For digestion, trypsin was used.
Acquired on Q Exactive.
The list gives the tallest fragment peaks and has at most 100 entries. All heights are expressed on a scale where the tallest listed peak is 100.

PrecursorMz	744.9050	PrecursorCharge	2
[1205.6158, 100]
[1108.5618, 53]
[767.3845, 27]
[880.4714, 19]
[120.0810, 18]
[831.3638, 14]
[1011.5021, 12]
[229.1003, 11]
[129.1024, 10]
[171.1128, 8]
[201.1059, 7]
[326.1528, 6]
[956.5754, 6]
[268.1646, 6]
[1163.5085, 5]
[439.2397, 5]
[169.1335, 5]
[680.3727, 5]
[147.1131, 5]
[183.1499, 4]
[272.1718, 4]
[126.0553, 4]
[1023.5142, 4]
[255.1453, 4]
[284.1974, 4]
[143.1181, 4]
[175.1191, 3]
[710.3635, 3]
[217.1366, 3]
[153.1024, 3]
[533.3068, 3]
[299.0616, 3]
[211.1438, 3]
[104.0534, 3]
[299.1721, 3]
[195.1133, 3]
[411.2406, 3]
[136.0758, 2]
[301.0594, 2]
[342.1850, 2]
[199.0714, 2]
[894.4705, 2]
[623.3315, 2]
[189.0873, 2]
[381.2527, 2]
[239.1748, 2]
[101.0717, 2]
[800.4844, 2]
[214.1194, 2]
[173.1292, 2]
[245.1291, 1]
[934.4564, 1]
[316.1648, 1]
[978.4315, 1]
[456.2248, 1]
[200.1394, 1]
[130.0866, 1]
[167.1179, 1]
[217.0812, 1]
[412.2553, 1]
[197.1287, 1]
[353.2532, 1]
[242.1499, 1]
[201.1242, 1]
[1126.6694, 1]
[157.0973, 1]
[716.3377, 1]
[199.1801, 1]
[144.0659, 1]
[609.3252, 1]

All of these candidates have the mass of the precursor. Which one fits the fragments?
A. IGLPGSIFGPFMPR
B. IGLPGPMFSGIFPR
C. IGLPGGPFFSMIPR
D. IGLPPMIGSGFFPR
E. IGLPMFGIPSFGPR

Result: D, IGLPPMIGSGFFPR. For the b and y ions, the match counts are 7 for A, 7 for B, 7 for C, 12 for D and 7 for E.

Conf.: secure, 99%
Fragment ions: y1 (175.1191); y2 (272.1718); y5 (623.3315); y6 (710.3635); y7 (767.3845); y8 (880.4714); y9 (1011.5021); y10 (1108.5618); y11 (1205.6158); b2 (171.1128); b3 (284.1974); b4 (381.2527); y2-NH3 (255.1453); b2-H2O (153.1024); a2 (143.1181); a4 (353.2532); int(PP-CO) (167.1179); int(LP-CO) (183.1499); int(PP) (195.1133); int(PM-CO) (201.1059); int(LP) (211.1438); int(PM) (229.1003); int(FP) (245.1291); int(GLP) (268.1646); int(PPM) (326.1528); int(PMI) (342.1850); int(LPPM) (439.2397); Imm-M (104.0534); Imm-F (120.0810)